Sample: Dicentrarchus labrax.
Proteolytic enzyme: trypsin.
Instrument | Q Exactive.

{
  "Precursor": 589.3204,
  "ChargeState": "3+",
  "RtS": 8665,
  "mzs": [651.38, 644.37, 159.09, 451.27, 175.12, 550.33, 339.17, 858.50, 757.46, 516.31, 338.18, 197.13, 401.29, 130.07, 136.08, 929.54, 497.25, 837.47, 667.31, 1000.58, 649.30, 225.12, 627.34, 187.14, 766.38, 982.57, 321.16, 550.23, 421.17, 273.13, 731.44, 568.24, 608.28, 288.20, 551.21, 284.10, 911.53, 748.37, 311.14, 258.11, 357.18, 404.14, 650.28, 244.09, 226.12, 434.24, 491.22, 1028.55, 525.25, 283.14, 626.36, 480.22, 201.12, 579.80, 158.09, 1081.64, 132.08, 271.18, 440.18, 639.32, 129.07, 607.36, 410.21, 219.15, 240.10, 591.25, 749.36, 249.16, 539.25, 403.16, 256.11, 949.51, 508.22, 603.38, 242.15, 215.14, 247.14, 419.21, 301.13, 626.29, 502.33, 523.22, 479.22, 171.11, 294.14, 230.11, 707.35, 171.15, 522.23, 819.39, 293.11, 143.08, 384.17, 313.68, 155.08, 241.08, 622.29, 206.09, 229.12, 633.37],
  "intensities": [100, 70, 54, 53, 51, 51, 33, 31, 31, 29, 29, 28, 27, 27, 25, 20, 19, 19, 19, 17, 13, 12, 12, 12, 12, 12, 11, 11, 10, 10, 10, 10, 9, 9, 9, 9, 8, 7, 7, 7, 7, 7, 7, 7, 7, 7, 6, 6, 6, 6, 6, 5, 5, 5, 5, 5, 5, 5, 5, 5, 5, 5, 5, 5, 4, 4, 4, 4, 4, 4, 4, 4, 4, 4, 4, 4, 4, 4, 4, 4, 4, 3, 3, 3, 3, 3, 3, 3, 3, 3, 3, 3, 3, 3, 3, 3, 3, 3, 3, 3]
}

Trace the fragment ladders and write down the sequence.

Precursor m/z = 589.3204, charge = 3+, neutral mass = 1764.939 Da.

Start at 19.018 (water plus a proton) and follow the y series from the C-terminus:
y1 175.12: +156.10 = R
y2 288.20: +113.08 = L/I
y3 401.29: +113.09 = L/I
y4 516.31: +115.02 = D
y5 644.37: +128.06 = Q
y6 757.46: +113.09 = L/I
y7 858.50: +101.04 = T
y8 929.54: +71.04 = A
y9 1000.58: +71.04 = A
Between the last y ion and the whole peptide (MH+): 765.37 = a stretch of undetermined residues

b ladder from the N-terminus, baseline proton = 1.007:
b2 258.11: +257.10 = a gap that could be A + W, or C(+57.02) + P, or E + Q
b3 421.17: +163.06 = Y
b4 568.24: +147.07 = F
b5 667.31: +99.07 = V
b6 766.38: +99.07 = V

Together the steps give [gap 257.10]YFVVAATLQDLLR, with each open stretch written as its mass. L = Leu or Ile.

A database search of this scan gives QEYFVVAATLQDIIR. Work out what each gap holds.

257.10 = QE (calculated 257.101)
Peptide mass: 1764.941 Da (calculated).

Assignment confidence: very strong, 99%
Ion assignments: 136.08 is Imm-Y, 143.08 is internal AA, 158.09 is y1-NH3+, 171.11 is internal VA, 175.12 is y1+, 187.14 is internal TL-CO, 197.13 is internal TL-H2O, 201.12 is internal DI-CO, 215.14 is internal TL, 219.15 is internal FV-CO, 229.12 is internal DI, 230.11 is a2+, 240.10 is b2-H2O+, 241.08 is b2-NH3+, 242.15 is internal LQ, 244.09 is internal QD, 247.14 is internal FV, 258.11 is b2+, 271.18 is y2-NH3+, 283.14 is internal YF-CO, 288.20 is y2+, 293.11 is internal EY, 311.14 is internal YF, 313.68 is y5-H2O++, 357.18 is internal LQD, 401.29 is y3+, 403.16 is b3-H2O+, 404.14 is b3-NH3+, 410.21 is internal YFV, 421.17 is b3+, 440.18 is internal EYF, 516.31 is y4+, 539.25 is internal EYFV, 550.23 is b4-H2O+, 551.21 is b4-NH3+, 568.24 is b4+, 626.36 is y5-H2O+, 627.34 is y5-NH3+, 639.32 is a5+, 644.37 is y5+, 649.30 is b5-H2O+, 650.28 is b5-NH3+, 667.31 is b5+, 748.37 is b6-H2O+, 749.36 is b6-NH3+, 757.46 is y6+, 766.38 is b6+, 858.50 is y7+, 911.53 is y8-H2O+, 929.54 is y8+, 982.57 is y9-H2O+, 1000.58 is y9+, 1081.64 is y10-H2O+